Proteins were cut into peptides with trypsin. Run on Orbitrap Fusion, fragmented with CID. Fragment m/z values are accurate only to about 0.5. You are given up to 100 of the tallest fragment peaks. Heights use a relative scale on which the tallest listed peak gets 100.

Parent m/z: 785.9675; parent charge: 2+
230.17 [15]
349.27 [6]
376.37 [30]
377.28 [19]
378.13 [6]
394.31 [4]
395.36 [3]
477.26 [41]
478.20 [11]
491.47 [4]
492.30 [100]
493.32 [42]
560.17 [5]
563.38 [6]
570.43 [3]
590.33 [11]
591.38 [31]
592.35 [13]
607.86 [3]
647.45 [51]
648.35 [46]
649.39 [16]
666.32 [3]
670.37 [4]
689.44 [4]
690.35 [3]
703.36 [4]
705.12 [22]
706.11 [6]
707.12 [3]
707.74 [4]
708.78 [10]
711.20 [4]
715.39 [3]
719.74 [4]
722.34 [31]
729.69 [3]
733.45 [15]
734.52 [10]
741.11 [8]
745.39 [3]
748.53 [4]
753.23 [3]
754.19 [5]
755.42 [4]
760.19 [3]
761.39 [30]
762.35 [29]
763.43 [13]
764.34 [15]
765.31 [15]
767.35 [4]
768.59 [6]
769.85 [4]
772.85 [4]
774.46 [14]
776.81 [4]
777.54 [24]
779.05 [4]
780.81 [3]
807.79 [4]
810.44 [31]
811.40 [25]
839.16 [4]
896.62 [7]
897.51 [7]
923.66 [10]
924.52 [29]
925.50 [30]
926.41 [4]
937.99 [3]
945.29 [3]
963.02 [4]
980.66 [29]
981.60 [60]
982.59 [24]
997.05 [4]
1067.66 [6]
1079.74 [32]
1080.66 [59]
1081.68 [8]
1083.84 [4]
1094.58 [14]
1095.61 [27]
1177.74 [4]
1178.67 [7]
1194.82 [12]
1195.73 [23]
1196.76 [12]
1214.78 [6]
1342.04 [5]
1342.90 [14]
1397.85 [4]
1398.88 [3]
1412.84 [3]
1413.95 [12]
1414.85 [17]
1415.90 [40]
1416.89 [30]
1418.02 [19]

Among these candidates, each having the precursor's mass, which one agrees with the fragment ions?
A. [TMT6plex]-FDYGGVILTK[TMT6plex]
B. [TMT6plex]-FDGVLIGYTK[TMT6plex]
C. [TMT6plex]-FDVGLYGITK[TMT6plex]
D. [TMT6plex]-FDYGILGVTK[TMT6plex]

C.

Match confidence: 99%
Interpreted peaks: a1 = 349.27, y1 = 376.37, b1 = 377.28, b1 isotope = 378.13, y2 = 477.26, y2 isotope = 478.20, b2 = 492.30, b2 isotope = 493.32, a3 = 563.38, y3 = 590.33, b3 = 591.38, b3 isotope = 592.35, y4 = 647.45, a5 = 733.45, b5 = 761.39, y5 = 810.44, y6 = 923.66, b6 = 924.52, y7 = 980.66, b7 = 981.60, b7 isotope = 982.59, y8 = 1079.74, b8 = 1094.58, y9 = 1194.82, b9 = 1195.73, b9 isotope = 1196.76